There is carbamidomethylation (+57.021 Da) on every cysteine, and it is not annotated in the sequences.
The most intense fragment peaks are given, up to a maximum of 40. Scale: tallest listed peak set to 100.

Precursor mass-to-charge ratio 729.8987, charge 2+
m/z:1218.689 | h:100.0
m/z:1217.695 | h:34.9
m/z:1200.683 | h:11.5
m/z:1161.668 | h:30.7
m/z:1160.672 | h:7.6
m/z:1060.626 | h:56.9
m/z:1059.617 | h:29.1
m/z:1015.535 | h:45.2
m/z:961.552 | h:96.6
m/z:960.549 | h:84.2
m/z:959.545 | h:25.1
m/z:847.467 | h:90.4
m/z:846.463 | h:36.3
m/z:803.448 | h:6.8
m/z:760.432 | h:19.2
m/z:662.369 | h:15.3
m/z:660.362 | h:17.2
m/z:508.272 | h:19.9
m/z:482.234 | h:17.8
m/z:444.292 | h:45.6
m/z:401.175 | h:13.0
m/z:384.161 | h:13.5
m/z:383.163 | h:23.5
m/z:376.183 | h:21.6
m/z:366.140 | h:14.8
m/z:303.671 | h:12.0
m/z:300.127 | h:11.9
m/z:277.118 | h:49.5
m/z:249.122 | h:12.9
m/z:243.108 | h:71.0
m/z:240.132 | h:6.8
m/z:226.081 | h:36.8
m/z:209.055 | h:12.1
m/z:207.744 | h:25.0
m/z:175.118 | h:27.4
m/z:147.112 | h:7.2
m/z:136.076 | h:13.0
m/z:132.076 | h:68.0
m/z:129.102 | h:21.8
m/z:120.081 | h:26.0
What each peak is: y1 at 175.118, b2-NH3 at 226.081, b2 at 243.108, b3 at 300.127, b4-H2O at 383.163, b4 at 401.175, y4 at 444.292, b5-H2O at 482.234, y6 at 660.362, y8 at 846.463, y9 at 959.545
Best match: NQGTVISVTDGIVR
Match confidence: almost certain
Calculated monoisotopic mass: 1457.7838 Da; Matched intensity: 25%; Cleavages seen: 8 of 13

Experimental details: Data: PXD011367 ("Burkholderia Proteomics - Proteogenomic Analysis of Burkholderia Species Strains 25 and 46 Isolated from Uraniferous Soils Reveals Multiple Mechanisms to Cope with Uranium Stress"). Sample origin: Burkholderia sp. H5.7(2011). Experimental condition: strain: SRS-46; genome: SAMN08567954; material: cells; treatment: uranyl nitrate; dose: 1000 µM uranium; time: 1 day; medium: 4 M medium with 0.04% yeast extract. Digestion: trypsin. The experiment used Q Exactive as its mass spectrometer.